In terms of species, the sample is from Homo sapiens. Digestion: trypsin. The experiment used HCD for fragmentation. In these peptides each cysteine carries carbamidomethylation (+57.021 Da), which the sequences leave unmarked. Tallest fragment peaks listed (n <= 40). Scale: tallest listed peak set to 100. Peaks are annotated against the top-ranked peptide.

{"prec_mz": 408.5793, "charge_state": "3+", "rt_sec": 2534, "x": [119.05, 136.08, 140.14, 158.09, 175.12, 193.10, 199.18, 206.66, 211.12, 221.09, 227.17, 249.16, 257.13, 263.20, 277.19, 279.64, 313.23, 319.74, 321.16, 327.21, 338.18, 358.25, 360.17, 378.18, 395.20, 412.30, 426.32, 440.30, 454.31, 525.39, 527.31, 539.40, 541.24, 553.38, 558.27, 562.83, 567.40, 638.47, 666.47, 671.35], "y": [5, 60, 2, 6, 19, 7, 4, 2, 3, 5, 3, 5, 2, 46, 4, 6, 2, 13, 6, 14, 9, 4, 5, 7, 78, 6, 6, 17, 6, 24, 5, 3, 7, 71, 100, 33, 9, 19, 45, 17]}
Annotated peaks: Y immonium 136.08, y(1)-NH3 158.09, y(1) 175.12, int YG-CO 193.10, int LL-CO 199.18, int YG 221.09, int LL 227.17, b(5)++ 277.19, y(4)++ 279.64, y(2)-NH3 321.16, b(3) 327.21, y(2) 338.18, y(3)-NH3 378.18, y(3) 395.20, a(4) 412.30, b(4) 440.30, int ARLL 454.31, a(5) 525.39, y(8)++ 527.31, y(4)-NH3 541.24, b(5) 553.38, y(4) 558.27, y(9)++ 562.83, a(6) 638.47, b(6) 666.47, y(5) 671.35
Interpretation: VARLLLYGYR, probability 0.99
Modified residues: none
Formula: C58H94N16O13
Calculated mass: 1222.7186 Da
Precursor mass error: -2.1 ppm
Intensity explained: 84%
Bonds covered: 9 of 9
From protein: Nucleoside diphosphate-linked moiety X motif 6 (NUDT6, P53370)
Position in protein: 267-276
Precursor neutral mass: 1222.716 Da